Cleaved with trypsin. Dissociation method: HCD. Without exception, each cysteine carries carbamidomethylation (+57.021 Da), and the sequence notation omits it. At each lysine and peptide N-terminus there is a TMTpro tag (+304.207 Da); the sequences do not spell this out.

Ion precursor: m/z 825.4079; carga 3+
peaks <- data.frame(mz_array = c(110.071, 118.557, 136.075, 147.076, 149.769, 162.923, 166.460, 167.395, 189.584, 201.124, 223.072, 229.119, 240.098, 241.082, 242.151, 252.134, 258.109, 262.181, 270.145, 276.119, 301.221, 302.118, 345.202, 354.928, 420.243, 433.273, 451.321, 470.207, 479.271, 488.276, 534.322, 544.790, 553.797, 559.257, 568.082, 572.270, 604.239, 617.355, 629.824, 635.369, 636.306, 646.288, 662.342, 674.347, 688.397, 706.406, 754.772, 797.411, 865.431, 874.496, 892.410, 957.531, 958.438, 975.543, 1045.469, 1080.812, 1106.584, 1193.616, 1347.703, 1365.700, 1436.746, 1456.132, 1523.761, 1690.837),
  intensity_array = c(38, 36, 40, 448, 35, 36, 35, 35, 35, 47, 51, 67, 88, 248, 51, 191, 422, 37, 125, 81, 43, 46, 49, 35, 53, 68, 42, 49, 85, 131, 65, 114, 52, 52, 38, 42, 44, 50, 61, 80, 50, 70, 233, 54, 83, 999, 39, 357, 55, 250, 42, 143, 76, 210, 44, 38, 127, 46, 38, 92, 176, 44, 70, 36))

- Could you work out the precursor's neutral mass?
  2473.202 Da, the result of (m/z minus 1.00728) times 3.

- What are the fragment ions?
  147.076 y1 +Q | 276.119 y2 +E | 488.276 y4 +LV | 433.273 b1 +Q | 534.322 b2 +T | 635.369 b3 +T | 706.406 b4 +A | 874.496 b6 +PA | 975.543 b7 +T | 1106.584 b8 +M | 1193.616 b9 +S | 1365.700 b11 +TA | 1436.746 b12 +A | 1523.761 b13 +S | 258.109 y2-H2O | 617.355 b3-H2O | 688.397 b4-H2O | 957.531 b7-H2O | 201.124 VE-CO internal | 229.119 VE internal | 252.134 TAP-H2O internal | 270.145 TAP internal

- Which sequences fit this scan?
  QTTAPATMSTAASGTTM[Oxidation]GLVEQ
Confidence: 0.99

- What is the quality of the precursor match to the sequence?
  From the calculated m/z, 825.4073, an error of +0.7 ppm follows.

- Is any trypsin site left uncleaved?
  Missed cleavages: none.